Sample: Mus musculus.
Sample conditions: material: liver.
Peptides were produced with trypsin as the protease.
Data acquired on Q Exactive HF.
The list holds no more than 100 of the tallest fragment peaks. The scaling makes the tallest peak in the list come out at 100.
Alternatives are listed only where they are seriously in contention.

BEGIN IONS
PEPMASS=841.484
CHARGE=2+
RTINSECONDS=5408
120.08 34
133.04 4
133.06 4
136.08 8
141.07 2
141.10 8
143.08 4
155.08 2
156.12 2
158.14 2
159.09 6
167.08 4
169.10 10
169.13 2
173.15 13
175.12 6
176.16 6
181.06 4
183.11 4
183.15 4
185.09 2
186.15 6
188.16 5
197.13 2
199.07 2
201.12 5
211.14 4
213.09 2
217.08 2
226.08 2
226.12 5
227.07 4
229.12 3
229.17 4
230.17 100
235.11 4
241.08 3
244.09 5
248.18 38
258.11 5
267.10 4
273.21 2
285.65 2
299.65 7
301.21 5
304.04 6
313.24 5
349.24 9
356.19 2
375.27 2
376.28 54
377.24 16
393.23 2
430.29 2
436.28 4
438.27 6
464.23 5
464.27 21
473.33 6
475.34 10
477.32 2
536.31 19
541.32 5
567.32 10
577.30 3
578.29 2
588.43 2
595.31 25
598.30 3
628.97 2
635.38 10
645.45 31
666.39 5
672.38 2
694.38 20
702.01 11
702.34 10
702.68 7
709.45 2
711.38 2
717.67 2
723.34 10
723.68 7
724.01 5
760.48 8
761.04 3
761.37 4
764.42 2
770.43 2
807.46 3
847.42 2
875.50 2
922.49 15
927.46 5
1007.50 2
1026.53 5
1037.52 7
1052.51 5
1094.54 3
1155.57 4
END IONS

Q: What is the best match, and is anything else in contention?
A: [TMT6plex]-FSMVIDN[Deamidated]GIVK[TMT6plex]
Confidence: confident

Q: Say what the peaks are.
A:
120.08 → immonium F
230.17 → tag ion
349.24 → a1
376.28 → y1
377.24 → b1
436.28 → a2
464.27 → b2
475.34 → y2
567.32 → a3
577.30 → b3-H2O
588.43 → y3
595.31 → b3
645.45 → y4
666.39 → a4
694.38 → b4
760.48 → y5
807.46 → b5
875.50 → y6
922.49 → b6
1037.52 → b7
1094.54 → b8

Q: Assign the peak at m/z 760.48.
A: m/z 760.48 = y5; the last 5 residues (NGIVK), charge 1+.

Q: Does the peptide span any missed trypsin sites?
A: None.

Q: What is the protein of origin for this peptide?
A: Peroxiredoxin-5, mitochondrial (Prdx5, P99029), residues 177 to 187.

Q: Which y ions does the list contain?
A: y1, y2, y3, y4, y5 and y6.